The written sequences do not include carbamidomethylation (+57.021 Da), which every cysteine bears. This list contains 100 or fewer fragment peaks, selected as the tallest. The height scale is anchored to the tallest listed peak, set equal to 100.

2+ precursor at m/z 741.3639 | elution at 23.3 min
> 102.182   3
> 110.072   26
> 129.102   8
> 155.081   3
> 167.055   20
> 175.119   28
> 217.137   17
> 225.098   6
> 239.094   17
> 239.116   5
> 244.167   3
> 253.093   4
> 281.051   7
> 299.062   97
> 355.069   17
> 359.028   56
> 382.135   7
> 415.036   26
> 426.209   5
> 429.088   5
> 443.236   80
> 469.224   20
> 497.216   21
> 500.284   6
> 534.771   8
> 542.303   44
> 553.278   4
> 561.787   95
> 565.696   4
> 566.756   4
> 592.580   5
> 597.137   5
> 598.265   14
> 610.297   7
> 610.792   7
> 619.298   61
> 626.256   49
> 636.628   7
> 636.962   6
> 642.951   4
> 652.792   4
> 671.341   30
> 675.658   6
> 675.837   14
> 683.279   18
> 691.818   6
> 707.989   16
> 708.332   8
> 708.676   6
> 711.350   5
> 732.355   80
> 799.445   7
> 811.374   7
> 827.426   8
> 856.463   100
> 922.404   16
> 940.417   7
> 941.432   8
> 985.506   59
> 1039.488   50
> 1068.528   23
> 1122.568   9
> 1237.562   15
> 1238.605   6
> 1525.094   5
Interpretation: MLDHEGKEVPGNR
Match confidence: very strong, 99%
PTMs: none
Elemental formula: C61H100N20O21S
Calculated mass: 1480.7093 Da
Mass error: +2.7 ppm
Intensity explained: 67%
Protein match: Pre-mRNA-splicing factor ISY1 homolog (ISY1, Q9ULR0)
Residues: 106-118
Precursor neutral mass: 1480.713 Da
Fragment assignments:
175.119	y1
443.236	y4
542.303	y5
671.341	y6
799.445	y7
856.463	y8
985.506	y9
1122.568	y10
561.787	y10++
619.298	y11++
675.837	y12++
497.216	b4
626.256	b5
683.279	b6
811.374	b7
940.417	b8
1039.488	b9
426.209	y4-NH3
553.278	y10-NH3++
610.297	y11-H2O++
610.792	y11-NH3++
922.404	b8-H2O
217.137	a2
469.224	a4
598.265	a5
732.355	precursor-H2O++
155.081	internal PG
225.098	internal DH-CO
253.093	internal DH
382.135	internal DHE
110.072	imm(H)

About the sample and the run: Origin (species): Homo sapiens. Conditions of this sample: strain: HEK293T; material: cells. Protease used: trypsin. Fragmentation method: HCD.